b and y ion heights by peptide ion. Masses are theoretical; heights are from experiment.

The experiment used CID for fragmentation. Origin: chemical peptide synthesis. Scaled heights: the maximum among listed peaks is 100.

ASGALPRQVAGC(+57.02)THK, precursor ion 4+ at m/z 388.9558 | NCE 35
1. 129.078 <1> = y3+++
2. 147.113 <1> = y1
3. 159.076 <5> = b2
4. 182.422 <1> = y4+++
5. 193.113 <1> = y3++
6. 201.429 <1> = y5+++
7. 216.098 <1> = b3
8. 225.108 <1> = y6+++
9. 258.131 <1> = y7+++
10. 273.129 <1> = y4++
11. 284.172 <1> = y2
12. 287.135 <1> = b4
13. 301.639 <1> = y5++
14. 337.158 <1> = y6++
15. 352.850 <1> = y9+++
16. 386.692 <1> = y7++
17. 391.219 <1> = b8++
18. 400.219 <1> = b5
19. 422.896 <4> = y11+++
20. 440.754 <1> = b9++
21. 446.575 <3> = y12+++
22. 465.582 <100> = y13+++
23. 469.570 <2> = b14+++
24. 476.272 <1> = b10++
25. 494.593 <34> = y14+++
26. 504.783 <1> = b11++
27. 528.772 <1> = y9++
28. 545.250 <1> = y4
29. 577.298 <6> = y10++
30. 584.798 <1> = b12++
31. 602.271 <2> = y5
32. 633.840 <2> = y11++
33. 669.359 <1> = y12++
34. 673.309 <1> = y6
35. 697.870 <1> = y13++
36. 741.386 <1> = y14++
37. 772.377 <1> = y7
38. 781.432 <1> = b8

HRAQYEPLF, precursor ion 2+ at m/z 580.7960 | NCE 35
1. 166.086 <1> = y1
2. 247.135 <1> = b4++
3. 279.170 <4> = y2
4. 294.167 <4> = b2
5. 328.667 <2> = b5++
6. 365.204 <1> = b3
7. 376.223 <31> = y3
8. 393.188 <7> = b6++
9. 441.714 <55> = b7++
10. 493.263 <6> = b4
11. 498.257 <100> = b8++
12. 505.266 <3> = y4
13. 656.326 <8> = b5
14. 668.329 <1> = y5
15. 785.369 <64> = b6
16. 796.388 <1> = y6
17. 867.425 <3> = y7
18. 882.422 <1> = b7
19. 995.506 <4> = b8
20. 1023.526 <1> = y8

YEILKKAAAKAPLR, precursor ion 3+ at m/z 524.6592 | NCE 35
1. 175.119 <4> = y1
2. 193.132 <1> = y3++
3. 288.203 <1> = y2
4. 293.113 <51> = b2
5. 324.192 <1> = b5++
6. 328.216 <4> = y6++
7. 363.735 <4> = y7++
8. 385.256 <30> = y3
9. 388.239 <1> = b6++
10. 399.253 <8> = y8++
11. 406.197 <13> = b3
12. 423.758 <1> = b7++
13. 456.293 <50> = y4
14. 459.276 <2> = b8++
15. 463.301 <26> = y9++
16. 494.795 <3> = b9++
17. 527.348 <4> = y10++
18. 558.842 <23> = b10++
19. 583.890 <100> = y11++
20. 584.388 <100> = y5
21. 594.361 <17> = b11++
22. 640.432 <99> = y12++
23. 642.887 <1> = b12++
24. 647.376 <1> = b5
25. 655.425 <12> = y6
26. 699.429 <8> = b13++
27. 704.954 <28> = y13++
28. 726.462 <9> = y7
29. 775.471 <2> = b6
30. 797.499 <12> = y8
31. 846.508 <3> = b7
32. 917.545 <3> = b8
33. 925.594 <6> = y9
34. 988.583 <5> = b9
35. 1053.689 <1> = y10
36. 1116.678 <1> = b10
37. 1187.715 <1> = b11

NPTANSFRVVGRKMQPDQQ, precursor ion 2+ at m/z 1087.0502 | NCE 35
1. 313.151 <1> = b3
2. 384.188 <1> = b4
3. 390.162 <1> = y3
4. 487.215 <2> = y4
5. 494.254 <1> = b9++
6. 498.231 <1> = b5
7. 544.269 <1> = y9++
8. 572.299 <1> = b11++
9. 585.263 <1> = b6
10. 615.273 <1> = y5
11. 643.338 <1> = y11++
12. 650.349 <1> = b12++
13. 714.397 <1> = b13++
14. 721.388 <1> = y12++
15. 732.331 <1> = b7
16. 746.314 <1> = y6
17. 779.917 <1> = b14++
18. 794.922 <1> = y13++
19. 838.438 <1> = y14++
20. 843.946 <3> = b15++
21. 874.409 <2> = y7
22. 888.432 <1> = b8
23. 895.460 <1> = y15++
24. 930.979 <1> = y16++
25. 949.986 <100> = b17++
26. 981.502 <4> = y17++
27. 987.501 <2> = b9
28. 1014.016 <8> = b18++
29. 1030.029 <1> = y18++
30. 1030.510 <1> = y8
31. 1086.569 <1> = b10
32. 1087.531 <1> = y9
33. 1143.591 <1> = b11
34. 1186.600 <1> = y10
35. 1285.668 <1> = y11
36. 1299.692 <1> = b12
37. 1427.787 <1> = b13
38. 1441.769 <1> = y12
39. 1558.827 <1> = b14
40. 1588.838 <1> = y13
41. 1675.870 <1> = y14
42. 1686.886 <1> = b15
43. 1783.938 <1> = b16
44. 1789.913 <1> = y15
45. 1860.950 <1> = y16

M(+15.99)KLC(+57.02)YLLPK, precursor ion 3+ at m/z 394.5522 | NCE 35
1. 122.586 <1> = y2++
2. 138.572 <1> = b2++
3. 147.113 <7> = y1
4. 179.128 <3> = y3++
5. 195.114 <1> = b3++
6. 235.670 <5> = y4++
7. 244.166 <34> = y2
8. 275.130 <13> = b4++
9. 276.138 <2> = b2
10. 317.202 <11> = y5++
11. 356.661 <24> = b5++
12. 357.250 <100> = y3
13. 389.222 <36> = b3
14. 397.217 <1> = y6++
15. 413.204 <29> = b6++
16. 453.760 <5> = y7++
17. 469.746 <11> = b7++
18. 470.334 <58> = y4
19. 517.807 <20> = y8++
20. 518.272 <13> = b8++
21. 549.252 <15> = b4
22. 633.397 <20> = y5
23. 712.316 <18> = b5
24. 825.400 <4> = b6
25. 906.512 <1> = y7
26. 938.484 <1> = b7

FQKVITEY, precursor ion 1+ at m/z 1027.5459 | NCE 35
1. 311.124 <1> = y2
2. 404.229 <6> = b3
3. 412.171 <1> = y3
4. 503.298 <29> = b4
5. 525.255 <1> = y4
6. 616.382 <46> = b5
7. 624.324 <1> = y5
8. 717.429 <23> = b6
9. 752.419 <19> = y6
10. 846.472 <100> = b7
11. 880.477 <1> = y7

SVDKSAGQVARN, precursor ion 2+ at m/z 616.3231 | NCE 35
1. 187.108 <2> = b2
2. 289.162 <4> = y2
3. 294.653 <1> = b6++
4. 302.135 <4> = b3
5. 323.164 <1> = b7++
6. 360.199 <11> = y3
7. 387.193 <1> = b8++
8. 401.712 <1> = y8++
9. 430.230 <7> = b4
10. 459.267 <12> = y4
11. 465.759 <45> = y9++
12. 472.246 <1> = b10++
13. 517.262 <13> = b5
14. 523.273 <50> = y10++
15. 550.296 <40> = b11++
16. 572.807 <4> = y11++
17. 587.326 <7> = y5
18. 588.299 <11> = b6
19. 644.347 <41> = y6
20. 645.320 <14> = b7
21. 715.385 <52> = y7
22. 773.379 <4> = b8
23. 802.417 <100> = y8
24. 872.447 <6> = b9
25. 930.512 <5> = y9
26. 943.484 <5> = b10
27. 1045.538 <11> = y10
28. 1099.585 <1> = b11
29. 1144.607 <1> = y11

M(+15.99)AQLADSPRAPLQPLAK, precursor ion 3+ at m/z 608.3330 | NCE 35
1. 214.647 <1> = y4++
2. 218.150 <1> = y2
3. 219.080 <11> = b2
4. 331.234 <1> = y3
5. 335.218 <1> = y6++
6. 347.138 <20> = b3
7. 383.745 <2> = y7++
8. 419.263 <1> = y8++
9. 428.287 <4> = y4
10. 460.222 <14> = b4
11. 493.740 <1> = b9++
12. 497.314 <2> = y9++
13. 529.258 <2> = b10++
14. 531.260 <6> = b5
15. 545.840 <12> = y10++
16. 556.345 <3> = y5
17. 589.356 <50> = y11++
18. 646.870 <29> = y12++
19. 669.429 <1> = y6
20. 682.388 <77> = y13++
21. 698.356 <9> = b13++
22. 733.319 <2> = b7
23. 738.930 <100> = y14++
24. 746.882 <4> = b14++
25. 766.482 <2> = y7
26. 802.960 <91> = y15++
27. 803.424 <91> = b15++
28. 830.371 <2> = b8
29. 837.519 <1> = y8
30. 838.478 <19> = y16++
31. 838.943 <19> = b16++
32. 986.472 <1> = b9
33. 993.620 <1> = y9
34. 1057.510 <1> = b10
35. 1177.705 <1> = y11
36. 1267.646 <1> = b12

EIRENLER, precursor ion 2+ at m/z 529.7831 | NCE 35
1. 175.119 <56> = y1
2. 243.134 <2> = b2
3. 264.642 <1> = b4++
4. 304.162 <14> = y2
5. 321.664 <1> = b5++
6. 330.669 <1> = y5++
7. 378.206 <1> = b6++
8. 399.235 <16> = b3
9. 417.246 <15> = y3
10. 442.727 <1> = b7++
11. 528.278 <1> = b4
12. 531.289 <8> = y4
13. 642.321 <22> = b5
14. 660.331 <45> = y5
15. 755.405 <43> = b6
16. 816.432 <1> = y6
17. 884.447 <100> = b7
18. 929.516 <1> = y7

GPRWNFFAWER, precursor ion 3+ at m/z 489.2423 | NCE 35
1. 155.081 <1> = b2
2. 156.095 <1> = b3++
3. 175.119 <9> = y1
4. 245.624 <4> = y3++
5. 249.135 <1> = b4++
6. 281.143 <11> = y4++
7. 304.162 <10> = y2
8. 306.156 <1> = b5++
9. 311.183 <2> = b3
10. 354.677 <28> = y5++
11. 379.690 <49> = b6++
12. 428.211 <5> = y6++
13. 453.224 <53> = b7++
14. 490.241 <1> = y3
15. 497.262 <1> = b4
16. 561.278 <100> = y4
17. 578.272 <1> = y8++
18. 581.783 <6> = b9++
19. 611.305 <5> = b5
20. 646.304 <5> = b10++
21. 656.323 <1> = y9++
22. 708.346 <53> = y5
23. 758.373 <16> = b6
24. 855.415 <1> = y6
25. 905.442 <5> = b7
26. 976.479 <2> = b8
27. 1155.537 <1> = y8

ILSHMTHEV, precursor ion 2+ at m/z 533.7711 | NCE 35
1. 226.137 <1> = b4++
2. 227.175 <11> = b2
3. 247.129 <3> = y2
4. 291.657 <1> = b5++
5. 314.207 <4> = b3
6. 342.181 <1> = b6++
7. 377.171 <8> = y6++
8. 384.188 <7> = y3
9. 410.710 <8> = b7++
10. 420.687 <49> = y7++
11. 451.266 <5> = b4
12. 475.232 <100> = b8++
13. 477.229 <22> = y8++
14. 485.235 <12> = y4
15. 582.307 <6> = b5
16. 616.276 <14> = y5
17. 683.354 <4> = b6
18. 753.335 <10> = y6
19. 820.413 <17> = b7
20. 840.367 <42> = y7
21. 949.456 <1> = b8
22. 953.451 <2> = y8